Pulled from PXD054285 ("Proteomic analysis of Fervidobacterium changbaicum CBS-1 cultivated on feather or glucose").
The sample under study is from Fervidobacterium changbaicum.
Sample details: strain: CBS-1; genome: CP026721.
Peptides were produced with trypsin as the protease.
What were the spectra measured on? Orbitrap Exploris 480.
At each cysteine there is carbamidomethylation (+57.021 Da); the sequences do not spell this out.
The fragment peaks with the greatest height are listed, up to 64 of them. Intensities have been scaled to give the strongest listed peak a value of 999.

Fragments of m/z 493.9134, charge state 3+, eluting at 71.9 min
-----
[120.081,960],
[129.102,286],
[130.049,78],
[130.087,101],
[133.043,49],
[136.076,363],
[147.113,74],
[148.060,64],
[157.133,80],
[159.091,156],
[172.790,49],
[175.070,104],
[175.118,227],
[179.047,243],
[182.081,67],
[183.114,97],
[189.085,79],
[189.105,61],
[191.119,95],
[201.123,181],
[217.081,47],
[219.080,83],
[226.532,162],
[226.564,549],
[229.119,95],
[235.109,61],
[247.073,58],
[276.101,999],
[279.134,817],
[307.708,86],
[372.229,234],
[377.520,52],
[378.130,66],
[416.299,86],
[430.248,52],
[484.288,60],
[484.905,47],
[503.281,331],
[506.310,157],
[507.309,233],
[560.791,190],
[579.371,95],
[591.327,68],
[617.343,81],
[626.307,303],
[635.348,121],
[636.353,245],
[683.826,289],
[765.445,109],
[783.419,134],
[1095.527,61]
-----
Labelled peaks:
- 175.118: y1
- 307.708: y5²⁺
- 372.229: y6²⁺
- 503.281: y8²⁺
- 560.791: y9²⁺
- 626.307: y10²⁺
- 683.826: y11²⁺
- 229.119: b2
- 201.123: a2
- 378.130: DFD internal
- 120.081: immonium F
Candidates, best first:
1) LDMDFDEIGIRR (99%)
Mods: none; Calculated mass: 1478.7188 Da; Precursor mass error: -0.3 ppm; Share of listed intensity explained: 32%; Backbone bonds with an ion: 7 of 11; Protein match: DNA repair protein RecN (CBS1_03090, A0ABX5QR33); Location: 64-75; Organism: Fervidobacterium changbaicum; Precursor neutral mass: 1478.718 Da